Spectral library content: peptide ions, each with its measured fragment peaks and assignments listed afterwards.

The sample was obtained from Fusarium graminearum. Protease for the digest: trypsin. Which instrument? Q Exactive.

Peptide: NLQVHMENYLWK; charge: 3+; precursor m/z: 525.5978
110.072	37	immonium H
129.103	18	y1-H2O
130.087	24	y1-NH3
136.076	31	immonium Y
138.092	7	?
141.103	20	?
142.087	8	?
147.113	39	y1
155.118	24	?
159.092	70	immonium W
159.112	7	?
166.062	9	?
170.061	7	?
182.129	8	?
183.113	40	?
200.140	100	a2
210.124	7	b2-H2O
211.108	15	b2-NH3
220.109	8	?
228.135	12	b2
237.135	18	int(VH)
242.151	9	int(LQ)
252.135	7	?
269.107	8	int(HM)
288.171	17	?
298.156	11	?
300.172	7	int(LW)
315.183	7	y2-H2O
316.166	13	y2-NH3
322.140	18	?
333.193	72	y2
348.167	15	?
365.194	7	int(QVH)
446.277	19	y3
466.700	7	?
488.264	13	?
490.915	10	?
558.268	9	?
560.767	51	y8^2+
608.252	7	?
609.342	14	y4
610.295	12	y9^2+
656.817	7	?
665.327	10	y10-H2O^2+
665.820	35	y10-NH3^2+
675.251	12	?
722.293	11	?
723.391	16	?
735.867	8	?
774.324	7	?
788.343	17	?
852.425	23	y6
862.397	9	?
884.370	8	?
885.357	19	?
974.436	7	?
983.469	43	y7
997.464	8	?
998.447	14	?
1015.475	10	?
1025.458	10	?
1120.528	21	y8
1130.527	8	?
1229.583	16	?
Assignment confidence: high

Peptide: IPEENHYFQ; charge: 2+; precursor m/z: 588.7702
84.045	13	immonium E-H2O
86.097	100	immonium L/I
101.071	8	immonium Q
102.056	4	immonium E
110.072	14	immonium H
120.081	31	immonium F
126.056	4	?
129.103	6	?
130.050	26	y1-NH3
136.076	61	immonium Y
147.077	79	y1
147.114	5	?
183.150	12	a2
199.108	20	int(PE-CO)
211.145	9	b2
227.103	16	int(PE)
237.124	20	?
252.110	8	int(NH)
277.120	8	y2-NH3
283.145	4	?
294.146	36	y2
301.130	6	int(HY)
304.128	22	?
346.674	6	?
356.146	6	int(PEE)
360.668	7	b6^2+
371.662	7	?
381.155	8	int(ENH)
385.659	28	?
428.206	4	?
445.199	15	?
459.194	9	?
470.192	8	int(PEEN)
482.201	4	?
492.183	5	?
510.195	6	int(EENH)
523.229	5	y8-H2O^2+
523.716	12	y8-NH3^2+
532.229	41	y8^2+
544.217	8	int(ENHY)
579.253	12	?
594.267	5	y4
607.249	39	int(PEENH)
645.265	6	?
655.255	5	?
673.261	11	?
708.312	5	y5
720.332	15	b6
725.286	6	?
742.315	11	?
770.312	38	int(PEENHY)
802.320	4	?
820.328	10	y6-NH3
837.350	11	y6
855.394	5	?
883.398	7	b7
889.376	7	?
900.349	6	?
917.387	25	?
918.377	8	?
948.384	6	y7-H2O
966.402	15	y7
967.388	7	?
1063.446	18	y8
Assignment confidence: high

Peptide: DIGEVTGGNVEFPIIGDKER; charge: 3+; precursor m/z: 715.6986
156.102	5	?
159.077	6	int(TG)
175.120	6	y1
183.113	5	?
183.150	3	int(PI-CO)
187.072	16	int(GE)
201.124	100	a2
211.145	4	int(PI)
229.094	7	int(GGN)
229.119	29	b2
240.135	2	?
251.151	2	?
286.140	26	b3
300.165	6	?
328.160	4	int(GGNV)
330.142	7	int(TGGN)
369.178	2	?
384.189	4	?
387.189	7	a4
394.171	3	?
401.214	6	?
412.185	9	?
415.184	13	b4
429.208	7	?
432.257	17	y3
440.178	2	?
457.207	2	?
464.267	7	y8^2+
514.243	2	?
537.802	4	y9^2+
540.245	3	?
541.231	6	?
558.254	3	?
588.259	2	?
602.322	3	y10^2+
604.307	28	y5
615.296	2	b6
651.864	3	y11^2+
657.315	2	?
688.306	3	?
705.331	4	?
717.392	16	y6
737.393	2	y13^2+
737.887	3	?
765.909	7	y14^2+
766.402	8	?
792.398	3	?
807.914	3	y15-NH3^2+
816.426	14	y15^2+
830.471	5	y7
865.958	5	y16^2+
910.499	5	y8-NH3
927.529	91	y8
950.481	4	y18-NH3^2+
958.987	4	y18^2+
1074.599	43	y9
1185.641	4	y10-H2O
1186.625	4	y10-NH3
1203.639	35	y10
1302.714	9	y11
1473.780	2	y13
1530.807	4	y14
1531.782	4	?
1632.843	3	?
Assignment confidence: high

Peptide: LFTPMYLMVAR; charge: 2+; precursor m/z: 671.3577
104.054	7	immonium M
110.072	2	?
120.081	47	immonium F
133.086	4	?
136.076	5	immonium Y
153.103	14	?
158.093	2	y1-NH3
159.092	2	?
163.051	2	?
171.114	6	int(VA)
173.129	2	?
175.120	11	y1
176.108	2	?
181.097	7	int(TP-H2O)
199.108	6	int(TP)
201.106	19	int(PM-CO)
201.124	2	?
203.121	2	?
209.093	4	?
211.055	6	?
221.129	2	int(FT-CO)
229.101	18	int(PM)
233.165	68	a2
243.134	2	?
246.156	4	y2
249.123	10	int(FT)
249.160	2	?
261.160	46	b2
267.117	2	int(MY-CO)
268.112	2	?
295.111	2	int(MY)
312.138	12	int(TPM-H2O)
318.182	3	?
328.199	2	y3-NH3
330.147	3	int(TPM)
344.199	2	b3-H2O
345.225	7	y3
362.208	9	b3
392.165	12	int(PMY)
408.195	3	int(MYL)
437.252	3	?
476.266	17	y4
477.257	5	?
490.758	19	y8^2+
505.248	6	int(PMYL)
532.276	14	y9-H2O^2+
541.283	4	y9^2+
589.350	26	y5
605.811	4	y10-H2O^2+
636.290	5	int(PMYLM)
735.359	2	b6-H2O
752.414	61	y6
754.407	2	?
769.404	2	?
883.455	35	y7
893.426	2	?
938.471	2	?
953.533	2	?
963.484	3	y8-NH3
980.508	100	y8
1037.529	7	?
1081.556	27	y9
1091.532	2	?
1228.625	3	y10
Assignment confidence: high